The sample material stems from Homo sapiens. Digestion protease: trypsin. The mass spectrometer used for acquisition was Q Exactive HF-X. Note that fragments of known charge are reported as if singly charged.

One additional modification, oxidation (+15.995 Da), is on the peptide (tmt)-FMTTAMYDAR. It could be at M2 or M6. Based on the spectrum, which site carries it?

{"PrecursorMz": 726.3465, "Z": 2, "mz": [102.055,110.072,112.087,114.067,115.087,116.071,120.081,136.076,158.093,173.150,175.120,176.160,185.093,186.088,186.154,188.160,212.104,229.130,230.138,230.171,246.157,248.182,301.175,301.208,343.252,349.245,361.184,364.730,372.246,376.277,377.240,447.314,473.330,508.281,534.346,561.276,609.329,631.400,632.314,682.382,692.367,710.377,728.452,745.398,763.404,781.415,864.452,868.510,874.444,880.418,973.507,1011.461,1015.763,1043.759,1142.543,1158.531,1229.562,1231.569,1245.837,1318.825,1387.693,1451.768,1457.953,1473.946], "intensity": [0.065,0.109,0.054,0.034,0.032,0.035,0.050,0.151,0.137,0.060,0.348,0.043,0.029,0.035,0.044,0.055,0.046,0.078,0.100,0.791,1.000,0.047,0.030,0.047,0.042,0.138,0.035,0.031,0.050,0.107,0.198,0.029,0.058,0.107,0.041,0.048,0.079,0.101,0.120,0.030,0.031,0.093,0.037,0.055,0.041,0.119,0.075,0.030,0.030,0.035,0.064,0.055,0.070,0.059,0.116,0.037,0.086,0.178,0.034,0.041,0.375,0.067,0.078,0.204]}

The site is M6, that is, (tmt)-FMTTAM(ox)YDAR. There is a fit between b2+ at 508.281, b4+ at 710.377 and b5+ at 781.415 and M6, and none between b2+ at 508.281, b4+ at 710.377 and b5+ at 781.415 and M2.

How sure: 99%
Marked peaks:
112.09,Imm-R-NH3
120.08,Imm-F
136.08,Imm-Y
158.09,y1-NH3+
175.12,y1+
229.13,y2-NH3+
230.17,intact tag
246.16,y2+
349.25,a1+
361.18,y3+
377.24,b1+
508.28,b2+
609.33,b3+
682.38,a4+
692.37,b4-H2O+
710.38,b4+
763.40,b5-H2O+
781.42,b5+
864.45,b6-CH4SO+
880.42,y8-CH4SO+
1011.46,y9-CH4SO+
1142.54,b8-CH4SO+